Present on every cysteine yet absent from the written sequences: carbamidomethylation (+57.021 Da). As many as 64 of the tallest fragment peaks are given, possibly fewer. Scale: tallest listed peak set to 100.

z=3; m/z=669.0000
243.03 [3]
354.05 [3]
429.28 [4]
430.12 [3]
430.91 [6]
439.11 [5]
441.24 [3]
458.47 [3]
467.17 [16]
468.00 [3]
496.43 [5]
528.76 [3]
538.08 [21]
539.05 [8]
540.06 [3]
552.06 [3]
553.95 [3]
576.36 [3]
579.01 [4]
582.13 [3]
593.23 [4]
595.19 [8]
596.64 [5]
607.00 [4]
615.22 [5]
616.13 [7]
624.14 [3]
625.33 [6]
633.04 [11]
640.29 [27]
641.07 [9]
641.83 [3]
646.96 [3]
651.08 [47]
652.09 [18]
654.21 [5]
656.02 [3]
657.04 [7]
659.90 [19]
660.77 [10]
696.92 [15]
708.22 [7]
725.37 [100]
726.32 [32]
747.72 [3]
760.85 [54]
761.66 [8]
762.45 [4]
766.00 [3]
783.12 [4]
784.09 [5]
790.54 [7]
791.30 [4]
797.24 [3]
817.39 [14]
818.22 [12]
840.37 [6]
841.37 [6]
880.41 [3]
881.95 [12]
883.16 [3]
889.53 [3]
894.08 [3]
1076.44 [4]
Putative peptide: ELELAGISYLGGPDDGDKR
How sure: 99%
Other candidates: none found
Modified residues: none; Elemental formula: C86H137N23O32; Precursor error: -0.9 ppm; Bonds covered: 7 of 18; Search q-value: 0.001; Protein match: phosphoglycolate phosphatase (KP509_22G080300, A0A8T2S6Q7); Position in protein: 176-194; Organism: Ceratopteris richardii; Observed mass: 2003.978 Da; Order taken from the database: E1-L2, S8-P13, D14-R19
Fragment annotation:
- b4-H2O, 467.17
- b4-H2O 13C, 468.00
- b6-H2O, 595.19
- y12²⁺, 640.29
- b13²⁺, 651.08
- y13²⁺, 696.92
- y14²⁺, 725.37
- y15²⁺, 760.85
- y16²⁺, 817.39
- y8-H2O, 841.37
- y17²⁺, 881.95

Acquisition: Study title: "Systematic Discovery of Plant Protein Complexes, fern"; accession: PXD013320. Sample from Ceratopteris richardii. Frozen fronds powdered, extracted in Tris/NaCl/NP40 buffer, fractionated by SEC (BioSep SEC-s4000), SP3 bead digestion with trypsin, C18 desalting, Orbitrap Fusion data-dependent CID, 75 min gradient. Conditions of this sample: run type: fraction series; material: frond extract; extract: native extract, size exclusion chromatography. The proteins underwent trypsin digestion. Mass spectrometer used: Orbitrap Fusion. Low-resolution MS/MS; allow 0.5 m/z on fragment masses.